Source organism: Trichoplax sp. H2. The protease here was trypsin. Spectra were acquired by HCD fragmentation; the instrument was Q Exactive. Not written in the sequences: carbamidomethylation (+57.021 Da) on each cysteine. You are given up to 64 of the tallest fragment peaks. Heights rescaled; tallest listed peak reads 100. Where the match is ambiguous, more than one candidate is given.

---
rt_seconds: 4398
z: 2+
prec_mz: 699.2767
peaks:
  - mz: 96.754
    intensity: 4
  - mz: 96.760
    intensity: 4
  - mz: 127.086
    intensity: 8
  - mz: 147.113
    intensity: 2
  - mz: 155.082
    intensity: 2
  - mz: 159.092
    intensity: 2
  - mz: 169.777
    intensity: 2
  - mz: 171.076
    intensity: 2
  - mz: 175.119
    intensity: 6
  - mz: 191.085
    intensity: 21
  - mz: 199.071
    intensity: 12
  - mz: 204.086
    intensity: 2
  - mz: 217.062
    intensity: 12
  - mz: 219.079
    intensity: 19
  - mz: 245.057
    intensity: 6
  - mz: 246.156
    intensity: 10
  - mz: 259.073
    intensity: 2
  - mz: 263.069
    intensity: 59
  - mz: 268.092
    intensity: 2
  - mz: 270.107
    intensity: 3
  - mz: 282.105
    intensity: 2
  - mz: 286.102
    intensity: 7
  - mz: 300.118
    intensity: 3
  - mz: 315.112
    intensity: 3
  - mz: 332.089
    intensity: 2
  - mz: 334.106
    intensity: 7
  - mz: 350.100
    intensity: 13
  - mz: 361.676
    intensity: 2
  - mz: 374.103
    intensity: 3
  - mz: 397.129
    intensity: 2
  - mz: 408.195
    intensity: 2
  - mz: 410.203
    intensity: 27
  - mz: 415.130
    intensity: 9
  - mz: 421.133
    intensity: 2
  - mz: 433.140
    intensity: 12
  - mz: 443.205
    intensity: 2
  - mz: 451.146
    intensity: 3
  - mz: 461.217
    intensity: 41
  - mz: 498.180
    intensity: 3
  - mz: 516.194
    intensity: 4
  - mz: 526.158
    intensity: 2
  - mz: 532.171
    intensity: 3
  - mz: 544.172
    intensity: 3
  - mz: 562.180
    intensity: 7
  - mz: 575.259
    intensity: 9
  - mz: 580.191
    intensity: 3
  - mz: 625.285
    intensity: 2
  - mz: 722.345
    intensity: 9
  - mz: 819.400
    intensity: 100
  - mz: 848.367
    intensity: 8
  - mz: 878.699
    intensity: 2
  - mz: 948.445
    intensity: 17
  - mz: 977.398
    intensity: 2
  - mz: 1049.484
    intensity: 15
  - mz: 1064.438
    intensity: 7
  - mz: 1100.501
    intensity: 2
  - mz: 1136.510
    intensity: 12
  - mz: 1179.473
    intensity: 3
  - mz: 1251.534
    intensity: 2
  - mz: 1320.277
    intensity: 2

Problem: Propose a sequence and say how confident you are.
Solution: M(+15.99)ADSESWNPGCK
Estimated probability: 99%

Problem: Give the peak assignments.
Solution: [(461.217, "y4"), (191.085, "a2"), (219.079, "b2"), (575.259, "y5"), (848.367, "y7"), (334.106, "b3"), (1064.438, "y9"), (1179.473, "y10"), (315.112, "PGC internal"), (532.171, "b5-H2O"), (270.107, "b3-CH4SO"), (155.082, "b2-CH4SO"), (421.133, "b4"), (159.092, "imm. W"), (147.113, "y1"), (443.205, "y4-H2O")]
Probably co-isolated: M(+15.99)DSTEPPYSEAR [z=2] - y1 175.119, y2 246.156, b2 263.069, b3 350.100, b4 451.146, b5 580.191, y6 722.345, y7 819.400, y8 948.445, y9 1049.484